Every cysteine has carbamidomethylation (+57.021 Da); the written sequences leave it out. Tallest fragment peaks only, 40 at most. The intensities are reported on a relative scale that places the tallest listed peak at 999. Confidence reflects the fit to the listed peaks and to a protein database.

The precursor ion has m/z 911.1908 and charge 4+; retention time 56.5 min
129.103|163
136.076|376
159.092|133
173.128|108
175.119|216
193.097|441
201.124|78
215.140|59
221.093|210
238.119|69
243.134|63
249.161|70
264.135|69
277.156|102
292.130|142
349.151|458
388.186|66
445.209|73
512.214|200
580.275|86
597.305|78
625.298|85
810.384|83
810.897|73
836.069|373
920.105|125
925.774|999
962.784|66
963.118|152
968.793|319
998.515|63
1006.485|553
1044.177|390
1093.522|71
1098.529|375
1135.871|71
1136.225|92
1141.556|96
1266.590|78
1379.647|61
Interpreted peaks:
  175.119 y1 +R
  836.069 y19+++
  925.774 y22+++ +PGD
  968.793 y23+++ +E
  1006.485 y24+++ +L
  1044.177 y25+++ +L
  1098.529 y26+++ +Y
  221.093 b2 +GY
  349.151 b3 +Q
  512.214 b4 +Y
  625.298 b5 +L
  998.515 y8-NH3
  810.384 y13-NH3++
  1379.647 y22-NH3++
  193.097 a2
  597.305 a5
  173.128 int. SL-CO
  201.124 int. SL
  215.140 int. LE-CO
  243.134 int. LE
  249.161 int. YL-CO
  264.135 int. YQ-CO
  277.156 int. YL
  292.130 int. YQ
  136.076 imm Y
  159.092 imm W
Proposed sequence: GYQYLLEPGDFRHWNEW(diox)GAFQPQMQSLRR, unlikely; GYQYLLEPGDFRHW(diox)NEWGAFQPQMQSLRR, unlikely
The peaks do not settle the modification site.
Precursor neutral mass: 3640.734 Da

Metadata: Source species: Homo sapiens. The sample: material: lens fiber cells; extract: urea-soluble fraction; lens region: inner nucleus. Protein digestion was performed with trypsin. Setup: Q Exactive, HCD.